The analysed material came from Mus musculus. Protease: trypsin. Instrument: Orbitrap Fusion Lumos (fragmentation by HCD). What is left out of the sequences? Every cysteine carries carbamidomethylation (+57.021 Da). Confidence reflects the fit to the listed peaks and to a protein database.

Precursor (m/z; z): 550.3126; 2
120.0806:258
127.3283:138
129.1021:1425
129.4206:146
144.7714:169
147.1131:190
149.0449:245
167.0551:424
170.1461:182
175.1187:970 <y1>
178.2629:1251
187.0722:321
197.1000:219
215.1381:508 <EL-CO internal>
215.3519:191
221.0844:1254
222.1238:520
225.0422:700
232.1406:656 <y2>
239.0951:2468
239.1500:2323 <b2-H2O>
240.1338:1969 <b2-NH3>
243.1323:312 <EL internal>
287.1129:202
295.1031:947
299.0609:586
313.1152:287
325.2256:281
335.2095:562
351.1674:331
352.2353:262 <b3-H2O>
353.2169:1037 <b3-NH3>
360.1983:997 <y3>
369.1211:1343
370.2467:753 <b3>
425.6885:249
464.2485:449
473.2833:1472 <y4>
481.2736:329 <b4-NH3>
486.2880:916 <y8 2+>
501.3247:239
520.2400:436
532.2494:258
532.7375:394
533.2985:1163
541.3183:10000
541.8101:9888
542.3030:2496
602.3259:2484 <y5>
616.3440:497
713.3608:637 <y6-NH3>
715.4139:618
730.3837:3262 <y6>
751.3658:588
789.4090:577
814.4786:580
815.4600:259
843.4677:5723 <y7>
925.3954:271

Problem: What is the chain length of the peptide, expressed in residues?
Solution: 9 amino acid residues.

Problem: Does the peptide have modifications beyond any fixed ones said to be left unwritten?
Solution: None.

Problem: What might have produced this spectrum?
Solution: QKLQELQGR - secure, 99%